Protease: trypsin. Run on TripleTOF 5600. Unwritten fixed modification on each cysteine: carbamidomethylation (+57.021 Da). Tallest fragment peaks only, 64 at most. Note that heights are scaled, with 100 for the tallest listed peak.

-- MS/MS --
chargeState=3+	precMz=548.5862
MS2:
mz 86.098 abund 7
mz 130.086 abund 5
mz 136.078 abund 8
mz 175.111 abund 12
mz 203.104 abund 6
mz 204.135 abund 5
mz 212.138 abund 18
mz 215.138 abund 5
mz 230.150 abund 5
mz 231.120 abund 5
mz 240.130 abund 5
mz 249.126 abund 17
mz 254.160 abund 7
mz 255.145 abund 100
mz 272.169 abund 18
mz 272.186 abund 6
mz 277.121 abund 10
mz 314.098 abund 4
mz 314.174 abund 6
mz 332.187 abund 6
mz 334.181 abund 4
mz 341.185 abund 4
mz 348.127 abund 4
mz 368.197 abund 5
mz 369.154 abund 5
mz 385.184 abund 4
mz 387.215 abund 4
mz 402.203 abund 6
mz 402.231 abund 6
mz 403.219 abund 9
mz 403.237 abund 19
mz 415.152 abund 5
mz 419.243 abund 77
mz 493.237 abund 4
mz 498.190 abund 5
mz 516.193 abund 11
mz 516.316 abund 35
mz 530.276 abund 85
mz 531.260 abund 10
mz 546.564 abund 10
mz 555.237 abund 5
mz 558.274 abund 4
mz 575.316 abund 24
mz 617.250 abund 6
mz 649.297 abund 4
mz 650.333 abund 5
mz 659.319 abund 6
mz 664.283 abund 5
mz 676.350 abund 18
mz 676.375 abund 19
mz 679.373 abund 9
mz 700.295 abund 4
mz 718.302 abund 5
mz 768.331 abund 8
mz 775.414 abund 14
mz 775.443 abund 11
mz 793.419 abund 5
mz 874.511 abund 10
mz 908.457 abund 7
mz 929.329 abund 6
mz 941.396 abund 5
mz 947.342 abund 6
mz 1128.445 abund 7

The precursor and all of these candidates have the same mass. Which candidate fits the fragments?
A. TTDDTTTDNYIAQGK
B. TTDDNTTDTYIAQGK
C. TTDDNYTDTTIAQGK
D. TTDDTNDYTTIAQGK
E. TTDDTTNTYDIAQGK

Candidate A.

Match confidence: confident, 99%
Matched peaks: y2 = 204.135, y3 = 332.187, y4 = 403.237, y5 = 516.316, y6 = 679.373, y7 = 793.419, y8 = 908.457, b2 = 203.104, b10 = 1128.445, y1-NH3 = 130.086, b4-H2O = 415.152, b5-H2O = 516.193, b6-H2O = 617.250, b7-H2O = 718.302, b9-H2O = 947.342, a2 = 175.111, immonium L/I = 86.098, immonium Y = 136.078